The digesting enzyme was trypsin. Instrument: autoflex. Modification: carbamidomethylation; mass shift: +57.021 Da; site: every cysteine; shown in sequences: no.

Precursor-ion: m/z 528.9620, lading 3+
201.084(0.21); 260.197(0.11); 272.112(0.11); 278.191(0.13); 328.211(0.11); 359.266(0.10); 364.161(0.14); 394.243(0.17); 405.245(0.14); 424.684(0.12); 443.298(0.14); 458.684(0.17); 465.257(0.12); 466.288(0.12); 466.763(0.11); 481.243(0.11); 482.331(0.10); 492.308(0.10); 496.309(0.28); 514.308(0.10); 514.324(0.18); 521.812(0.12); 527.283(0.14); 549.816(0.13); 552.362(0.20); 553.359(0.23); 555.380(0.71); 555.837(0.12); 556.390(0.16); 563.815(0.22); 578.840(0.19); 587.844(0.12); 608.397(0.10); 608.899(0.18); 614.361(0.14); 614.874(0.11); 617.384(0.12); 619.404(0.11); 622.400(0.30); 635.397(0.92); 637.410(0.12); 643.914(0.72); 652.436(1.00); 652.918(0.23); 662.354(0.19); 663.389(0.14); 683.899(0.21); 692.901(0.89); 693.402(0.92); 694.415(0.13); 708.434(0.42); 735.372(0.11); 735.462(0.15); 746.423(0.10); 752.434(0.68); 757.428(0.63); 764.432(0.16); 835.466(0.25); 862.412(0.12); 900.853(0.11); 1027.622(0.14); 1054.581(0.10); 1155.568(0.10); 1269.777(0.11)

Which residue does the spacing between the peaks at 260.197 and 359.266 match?
The gap equals 99.069 and corresponds to valine (V), which has a residue mass of 99.068.

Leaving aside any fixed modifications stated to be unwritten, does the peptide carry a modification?
Yes, this peptide has phosphorylation on T8.

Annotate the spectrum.
652.436 (y6), 693.402 (y12 2+ isotope), 635.397 (y6-NH3), 692.901 (y12 2+), 643.914 (y12-H3PO4 2+), 555.380 (y5), 752.434 (b7), 757.428 (y13 2+), 708.434 (y13-H3PO4 2+), 496.309 (prec-H3PO4 3+), 835.466 (b8-H3PO4), 683.899 (y12-H2O 2+), 201.084 (b2), 735.462 (y7-H3PO4), 614.361 (b12-H3PO4 2+), 527.283 (b5), 278.191 (y5 2+), 260.197 (y2), 466.763 (b9-H3PO4 2+), 608.397 (y11-H3PO4 2+), 359.266 (y3)

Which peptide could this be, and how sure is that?
AEAVRPKT(ph)PPVVIK, confident, 99%